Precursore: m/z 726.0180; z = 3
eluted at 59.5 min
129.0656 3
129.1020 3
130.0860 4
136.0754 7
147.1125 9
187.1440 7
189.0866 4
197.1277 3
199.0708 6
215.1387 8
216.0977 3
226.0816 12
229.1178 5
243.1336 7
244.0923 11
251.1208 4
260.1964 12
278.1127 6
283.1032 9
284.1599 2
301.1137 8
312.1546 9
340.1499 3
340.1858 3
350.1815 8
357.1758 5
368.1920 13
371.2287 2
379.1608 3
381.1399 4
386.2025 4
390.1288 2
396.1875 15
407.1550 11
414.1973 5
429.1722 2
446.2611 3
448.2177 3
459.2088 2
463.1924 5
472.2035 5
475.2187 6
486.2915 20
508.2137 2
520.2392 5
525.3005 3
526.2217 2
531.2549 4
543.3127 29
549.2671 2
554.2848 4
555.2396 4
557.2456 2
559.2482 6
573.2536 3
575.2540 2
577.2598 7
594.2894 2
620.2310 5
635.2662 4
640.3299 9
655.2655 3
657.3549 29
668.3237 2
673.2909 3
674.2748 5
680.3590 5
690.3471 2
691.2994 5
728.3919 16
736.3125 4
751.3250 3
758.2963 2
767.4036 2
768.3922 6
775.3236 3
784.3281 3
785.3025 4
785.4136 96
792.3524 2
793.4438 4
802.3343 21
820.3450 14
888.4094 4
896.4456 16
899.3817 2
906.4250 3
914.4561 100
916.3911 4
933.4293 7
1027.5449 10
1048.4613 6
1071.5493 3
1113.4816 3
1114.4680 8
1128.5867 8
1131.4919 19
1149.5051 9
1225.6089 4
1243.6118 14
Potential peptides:
1) ENGLYNEIDTIEGANGPEIK: 99%
Calculated monoisotopic mass: 2175.0332 Da; Share of listed intensity explained: 79%; Bonds covered: 17 of 19; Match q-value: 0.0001; Protein: Putative pyridoxal phosphate-dependent acyltransferase (SAV0550, P60121); Residues: 18-37; Taxon: Staphylococcus aureus; Precursor neutral mass: 2175.032 Da
Peak assignments:
y9	914.4561
y8	785.4136
y6	657.3549
y5	543.3127
b7-H2O	802.3343
y4	486.2915
b10-H2O	1131.4919
y9-H2O	896.4456
y7	728.3919
b4-H2O	396.1875
y12	1243.6118
b7	820.3450
b2-H2O	226.0816
y2	260.1964
internal-YNE	407.1550
b2	244.0923
y10	1027.5449
y6-NH3	640.3299
b3-H2O	283.1032
b10	1149.5051
y1	147.1125
internal-TI	215.1387
b3	301.1137
y11	1128.5867
Y immonium	136.0754
b8	933.4293
internal-EI	243.1336
b5	577.2598
internal-TI-CO	187.1440
b5-H2O	559.2482
b9	1048.4613
internal-YN	278.1127
y8-NH3	768.3922
b6	691.2994
b6-NH3	674.2748
b4	414.1973
internal-LYNE	520.2392
internal-ID	229.1178
internal-NEID	472.2035
internal-NEI	357.1758
a4	386.2025
y1-NH3	130.0860
y12-H2O	1225.6089
y1-H2O	129.1020
internal-TI-H2O	197.1277
a2	216.0977
internal-GA	129.0656
internal-PEI	340.1858
internal-NGLY	448.2177
b6-H2O	673.2909
y5-H2O	525.3005
y8-H2O	767.4036
internal-EIDT	459.2088
a7	792.3524
y3-H2O	371.2287
a5	549.2671

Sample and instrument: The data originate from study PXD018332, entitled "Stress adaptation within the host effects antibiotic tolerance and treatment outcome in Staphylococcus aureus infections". Source organism: Staphylococcus aureus. Insoluble protein fraction digested with trypsin by microwave-assisted digestion (60°C, 30 min), dried, dissolved in 0.1% formic acid; nanoAcquity UPLC coupled to Q Exactive, HCD fragmentation. The sample: extract: insoluble protein fraction, trypsin digest. Enzyme: trypsin. Instrument used: Q Exactive.